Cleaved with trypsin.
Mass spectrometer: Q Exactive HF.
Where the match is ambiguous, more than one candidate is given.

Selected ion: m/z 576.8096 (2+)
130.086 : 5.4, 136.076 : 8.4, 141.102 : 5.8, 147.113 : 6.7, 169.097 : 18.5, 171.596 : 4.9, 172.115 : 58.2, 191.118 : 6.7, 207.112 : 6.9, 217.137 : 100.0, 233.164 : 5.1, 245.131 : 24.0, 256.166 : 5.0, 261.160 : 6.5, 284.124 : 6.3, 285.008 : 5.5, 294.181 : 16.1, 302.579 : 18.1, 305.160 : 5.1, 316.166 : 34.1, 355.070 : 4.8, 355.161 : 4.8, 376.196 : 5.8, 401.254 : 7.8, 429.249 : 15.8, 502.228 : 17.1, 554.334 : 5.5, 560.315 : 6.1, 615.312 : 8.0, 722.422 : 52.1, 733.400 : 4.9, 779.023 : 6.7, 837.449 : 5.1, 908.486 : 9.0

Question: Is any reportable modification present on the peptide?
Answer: Modifications to report: none.

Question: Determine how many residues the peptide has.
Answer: Number of residues: 10.

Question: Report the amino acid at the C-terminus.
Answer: K, that is, lysine.

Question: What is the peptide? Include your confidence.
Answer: MLADPAFLFK - confident, 99%

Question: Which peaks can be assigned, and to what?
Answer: y1-NH3 = 130.086, internal PA-CO = 141.102, y1 = 147.113, internal PA = 169.097, a2 = 217.137, internal FL-CO = 233.164, b2 = 245.131, internal FL = 261.160, internal ADP = 284.124, y2 = 294.181, b3 = 316.166, internal ADPA = 355.161, internal PAFL = 429.249, y4 = 554.334, y6 = 722.422, y7 = 837.449, y8 = 908.486

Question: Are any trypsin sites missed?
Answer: No missed cleavages.

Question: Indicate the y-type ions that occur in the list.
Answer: y1, y2, y4, y6, y7 and y8.

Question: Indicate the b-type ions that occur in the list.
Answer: b2 and b3.

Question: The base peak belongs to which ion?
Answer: m/z 217.137: a2, the first 2 residues (ML), charge 1+, minus CO.